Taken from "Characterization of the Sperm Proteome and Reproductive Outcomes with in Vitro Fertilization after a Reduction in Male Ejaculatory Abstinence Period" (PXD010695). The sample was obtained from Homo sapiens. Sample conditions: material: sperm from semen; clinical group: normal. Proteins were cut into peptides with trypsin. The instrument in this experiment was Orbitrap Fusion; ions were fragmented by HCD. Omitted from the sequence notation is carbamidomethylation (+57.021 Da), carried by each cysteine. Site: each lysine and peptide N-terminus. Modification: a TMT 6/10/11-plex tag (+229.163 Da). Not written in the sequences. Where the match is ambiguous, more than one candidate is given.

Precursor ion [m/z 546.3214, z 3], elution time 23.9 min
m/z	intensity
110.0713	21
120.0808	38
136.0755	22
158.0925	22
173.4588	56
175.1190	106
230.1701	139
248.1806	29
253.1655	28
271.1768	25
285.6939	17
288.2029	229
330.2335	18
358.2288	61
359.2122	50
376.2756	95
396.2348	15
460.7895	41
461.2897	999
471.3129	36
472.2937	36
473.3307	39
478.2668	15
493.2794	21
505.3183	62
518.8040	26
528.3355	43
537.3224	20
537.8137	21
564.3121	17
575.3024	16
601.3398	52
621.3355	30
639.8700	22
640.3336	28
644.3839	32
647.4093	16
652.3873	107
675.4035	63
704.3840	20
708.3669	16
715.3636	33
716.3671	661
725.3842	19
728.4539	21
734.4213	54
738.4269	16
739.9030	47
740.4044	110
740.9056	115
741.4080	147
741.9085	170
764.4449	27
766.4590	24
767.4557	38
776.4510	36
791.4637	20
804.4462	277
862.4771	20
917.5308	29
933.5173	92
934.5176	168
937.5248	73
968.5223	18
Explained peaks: 376.28 y1 +K; 505.32 y2 +E; 253.17 y2++; 652.39 y3 +F; 461.29 y5++ +LR; 518.80 y6++ +D; 639.87 y8++ +IE; 359.21 b1 +E; 472.29 b2 +I; 601.34 b3 +E; 716.37 b4 +D; 493.28 b6++ +LR; 791.46 y4-NH3; 396.23 y4-NH3++; 968.52 b6-NH3; 120.08 imm(F); 230.17 cleaved tag
Possible peptides:
1) EIEDLRFEK, fairly high, 90%
Calculated mass: 1635.9238 Da | Share of listed intensity explained: 48% | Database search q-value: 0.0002 | From protein: Coiled-coil domain-containing protein 63 (CCDC63, Q8NA47) | Residues: 181-189 | Species: Homo sapiens | Measured neutral mass: 1635.942 Da | Residues whose order the peaks leave open: L5-R6